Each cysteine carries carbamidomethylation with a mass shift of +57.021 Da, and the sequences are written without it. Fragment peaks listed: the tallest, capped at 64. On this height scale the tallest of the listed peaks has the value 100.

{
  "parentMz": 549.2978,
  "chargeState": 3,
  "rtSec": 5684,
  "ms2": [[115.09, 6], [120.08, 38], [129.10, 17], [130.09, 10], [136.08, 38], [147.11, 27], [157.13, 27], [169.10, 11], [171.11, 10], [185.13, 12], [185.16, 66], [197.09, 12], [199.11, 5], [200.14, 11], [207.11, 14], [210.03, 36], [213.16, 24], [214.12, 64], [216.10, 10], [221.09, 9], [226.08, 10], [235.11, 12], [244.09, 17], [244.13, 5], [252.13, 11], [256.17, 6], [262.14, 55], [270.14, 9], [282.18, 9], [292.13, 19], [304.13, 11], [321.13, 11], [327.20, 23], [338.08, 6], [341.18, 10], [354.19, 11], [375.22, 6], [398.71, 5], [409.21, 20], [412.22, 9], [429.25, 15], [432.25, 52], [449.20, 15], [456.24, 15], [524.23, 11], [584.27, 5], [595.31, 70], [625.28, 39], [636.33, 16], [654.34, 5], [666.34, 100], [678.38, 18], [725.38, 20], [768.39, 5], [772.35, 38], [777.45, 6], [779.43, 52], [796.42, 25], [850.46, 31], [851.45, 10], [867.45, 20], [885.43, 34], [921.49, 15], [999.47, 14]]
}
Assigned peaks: 129.10 y1-H2O+, 130.09 y1-NH3+, 136.08 imm(Y), 147.11 y1+, 157.13 internal AL-CO, 171.11 internal GL, 185.13 internal AL, 185.16 a2+, 199.11 internal PT, 207.11 internal AY-CO, 213.16 b2+, 214.12 internal AAA, 216.10 internal NE-CO, 221.09 internal YG, 226.08 internal NE-H2O, 235.11 internal AY, 244.09 internal NE, 244.13 y2-H2O+, 252.13 internal PTA-H2O, 256.17 internal AAL, 262.14 y2+, 270.14 internal PTA, 292.13 internal AYG, 327.20 b3+, 341.18 internal PTAA, 375.22 y3+, 412.22 internal PTAAA, 432.25 y4+, 449.20 internal YGLD, 456.24 b4+, 595.31 y5+, 636.33 b6-H2O+, 654.34 b6+, 666.34 y6+, 725.38 b7+, 779.43 y7+, 796.42 b8+, 850.46 y8+, 867.45 b9+, 921.49 y9+
Best candidate: VINEPTAAALAYGLDK
Confidence: 99%
Mods: none
Molecular formula: C74H120N18O24
Calculated monoisotopic mass: 1644.8723 Da
Precursor error: -0.4 ppm
Intensity explained: 72%
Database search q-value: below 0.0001
Precursor neutral mass: 1644.872 Da

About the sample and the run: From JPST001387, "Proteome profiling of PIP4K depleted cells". In terms of species, the sample is from Homo sapiens. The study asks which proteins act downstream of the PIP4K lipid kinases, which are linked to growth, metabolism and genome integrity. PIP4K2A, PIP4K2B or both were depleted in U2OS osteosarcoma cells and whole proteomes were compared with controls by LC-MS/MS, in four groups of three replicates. Sample details: strain: U2OS; material: cells. Peptides were produced with trypsin as the protease. MS/MS acquired on Q Exactive.